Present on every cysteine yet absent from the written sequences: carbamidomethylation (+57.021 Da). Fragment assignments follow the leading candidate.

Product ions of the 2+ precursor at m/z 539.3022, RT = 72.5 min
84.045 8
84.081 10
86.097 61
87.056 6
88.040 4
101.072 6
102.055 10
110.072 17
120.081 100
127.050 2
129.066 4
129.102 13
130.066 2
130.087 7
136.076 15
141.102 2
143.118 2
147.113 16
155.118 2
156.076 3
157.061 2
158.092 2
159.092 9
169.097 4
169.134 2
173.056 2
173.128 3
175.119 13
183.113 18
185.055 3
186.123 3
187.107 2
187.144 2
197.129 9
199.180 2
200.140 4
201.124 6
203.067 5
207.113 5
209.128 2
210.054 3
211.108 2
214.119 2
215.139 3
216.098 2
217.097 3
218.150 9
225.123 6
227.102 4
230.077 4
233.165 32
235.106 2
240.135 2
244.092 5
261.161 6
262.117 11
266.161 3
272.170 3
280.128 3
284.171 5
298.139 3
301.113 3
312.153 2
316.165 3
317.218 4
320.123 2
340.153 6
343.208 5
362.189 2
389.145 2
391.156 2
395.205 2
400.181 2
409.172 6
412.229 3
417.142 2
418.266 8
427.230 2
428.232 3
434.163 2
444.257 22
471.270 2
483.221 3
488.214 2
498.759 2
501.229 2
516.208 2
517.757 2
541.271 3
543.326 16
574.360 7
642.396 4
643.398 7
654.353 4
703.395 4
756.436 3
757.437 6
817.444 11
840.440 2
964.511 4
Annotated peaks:
mz,ion
147.113,y1 +K
218.150,y2 +A
317.218,y3 +V
418.266,y4 +T
574.360,y6 +GV
703.395,y7 +E
817.444,y8 +N
964.511,y9 +F
261.161,b2 +LF
129.102,y1-H2O
130.087,y1-NH3
200.140,y2-H2O
201.124,y2-NH3
233.165,a2
216.098,int. NE-CO
244.092,int. NE
262.117,int. FN
301.113,int. NEG
400.181,int. NEGV
84.045,imm. E-H2O
84.081,imm. K-NH3
86.097,imm. L/I
87.056,imm. N
102.055,imm. E
120.081,imm. F
Best candidate: LFNEGVTVAK
Certainty: confident
Modifications: none
Formula: C49H80N12O15
Theoretical neutral mass: 1076.5866 Da
Error: +3.0 ppm
Share of listed intensity explained: 52%
Cleavage: one end was not made by the enzyme
Order not shown by the fragments: G5-V6

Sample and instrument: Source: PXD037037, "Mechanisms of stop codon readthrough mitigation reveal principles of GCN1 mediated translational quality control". The study's record names Caenorhabditis elegans and Homo sapiens. The peptides result from digestion with trypsin. Data were collected with HCD fragmentation on Q Exactive HF.